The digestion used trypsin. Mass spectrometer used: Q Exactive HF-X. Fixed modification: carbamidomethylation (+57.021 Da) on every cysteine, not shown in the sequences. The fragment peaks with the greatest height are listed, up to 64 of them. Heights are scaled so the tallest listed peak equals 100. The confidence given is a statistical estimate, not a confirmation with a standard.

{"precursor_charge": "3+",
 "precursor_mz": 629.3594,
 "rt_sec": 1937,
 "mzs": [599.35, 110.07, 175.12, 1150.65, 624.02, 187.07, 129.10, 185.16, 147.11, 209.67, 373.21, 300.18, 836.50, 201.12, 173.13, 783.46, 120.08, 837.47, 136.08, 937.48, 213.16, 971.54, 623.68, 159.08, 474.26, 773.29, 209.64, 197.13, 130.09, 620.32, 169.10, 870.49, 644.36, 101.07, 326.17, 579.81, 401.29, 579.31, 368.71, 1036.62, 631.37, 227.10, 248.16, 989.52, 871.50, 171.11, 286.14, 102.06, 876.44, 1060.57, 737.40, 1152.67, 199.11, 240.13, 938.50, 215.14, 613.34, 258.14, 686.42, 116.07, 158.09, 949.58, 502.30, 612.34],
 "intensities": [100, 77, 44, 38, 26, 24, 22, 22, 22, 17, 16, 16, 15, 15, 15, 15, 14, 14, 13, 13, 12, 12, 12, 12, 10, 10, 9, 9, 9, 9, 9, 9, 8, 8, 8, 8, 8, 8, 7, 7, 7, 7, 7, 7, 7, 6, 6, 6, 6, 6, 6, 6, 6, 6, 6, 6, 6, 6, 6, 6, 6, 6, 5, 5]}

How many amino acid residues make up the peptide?
16 amino acid residues.

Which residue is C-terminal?
Arginine, symbol R.

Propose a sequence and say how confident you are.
{"LVLRPQEISNHPEVVR": "99%"}

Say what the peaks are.
101.07 Imm-Q, 102.06 Imm-E, 110.07 Imm-H, 158.09 y1-NH3, 173.13 internal-IS-CO, 175.12 y1, 185.16 a2, 199.11 internal-PE-CO, 201.12 internal-IS, 213.16 b2, 227.10 internal-PE, 300.18 y5²⁺, 326.17 internal-PEV, 368.71 y6²⁺, 502.30 y4, 599.35 y5, 623.68 precursor-NH3³⁺, 644.36 b11²⁺, 836.50 b7, 937.48 y8, 949.58 b8, 1036.62 b9, 1150.65 b10

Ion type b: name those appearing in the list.
b2, b7, b8, b9, b10 and b11.

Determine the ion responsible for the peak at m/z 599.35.
The peak at m/z 599.35 is the ion y5, which here means the last 5 residues (PEVVR), charge 1+.

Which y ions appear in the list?
y1, y4, y5, y6 and y8.